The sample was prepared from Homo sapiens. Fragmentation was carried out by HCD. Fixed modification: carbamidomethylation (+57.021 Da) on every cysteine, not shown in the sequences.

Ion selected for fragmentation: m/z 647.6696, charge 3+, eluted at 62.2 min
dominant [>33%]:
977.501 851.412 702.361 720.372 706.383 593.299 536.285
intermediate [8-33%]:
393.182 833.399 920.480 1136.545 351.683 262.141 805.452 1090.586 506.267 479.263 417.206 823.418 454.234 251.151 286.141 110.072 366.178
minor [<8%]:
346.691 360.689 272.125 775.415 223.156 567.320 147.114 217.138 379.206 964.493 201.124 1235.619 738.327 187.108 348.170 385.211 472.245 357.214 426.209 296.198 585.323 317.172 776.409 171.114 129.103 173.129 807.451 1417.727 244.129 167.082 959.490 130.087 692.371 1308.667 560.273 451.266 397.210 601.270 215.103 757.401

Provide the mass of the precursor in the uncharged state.
1939.987 Da, the result of (m/z minus 1.00728) times 3.

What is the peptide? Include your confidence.
- HIDLGPSMLGDVLSIMDK, probability 99%

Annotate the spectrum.
- 110.072: immonium H
- 129.103: y1-H2O
- 130.087: y1-NH3
- 147.114: y1
- 171.114: internal LG
- 173.129: internal LS-CO
- 187.108: internal DV-CO
- 201.124: internal LS
- 215.103: internal DV
- 223.156: a2
- 244.129: y2-H2O
- 251.151: b2
- 262.141: y2
- 272.125: internal GDV
- 286.141: internal DLG
- 317.172: b6++
- 348.170: b3-H2O
- 351.683: b7-H2O++
- 360.689: b7++
- 366.178: b3
- 385.211: internal LGDV
- 393.182: y3
- 417.206: b8-H2O++
- 426.209: b8++
- 451.266: a4
- 479.263: b4
- 506.267: y4
- 536.285: b5
- 593.299: y5
- 601.270: internal PSMLGD
- 692.371: a7
- 702.361: b7-H2O
- 706.383: y6
- 720.372: b7
- 805.452: y7
- 823.418: a8
- 833.399: b8-H2O
- 851.412: b8
- 920.480: y8
- 959.490: y9-H2O
- 964.493: b9
- 977.501: y9
- 1090.586: y10
- 1136.545: b11
- 1235.619: b12
- 1308.667: y12
- 1417.727: b14-H2O

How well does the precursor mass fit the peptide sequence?
Calc. m/z 647.6655, error +6.3 ppm.

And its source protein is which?
Cdc42 effector protein 4 (CDC42EP4, Q9H3Q1), residues 210 to 227.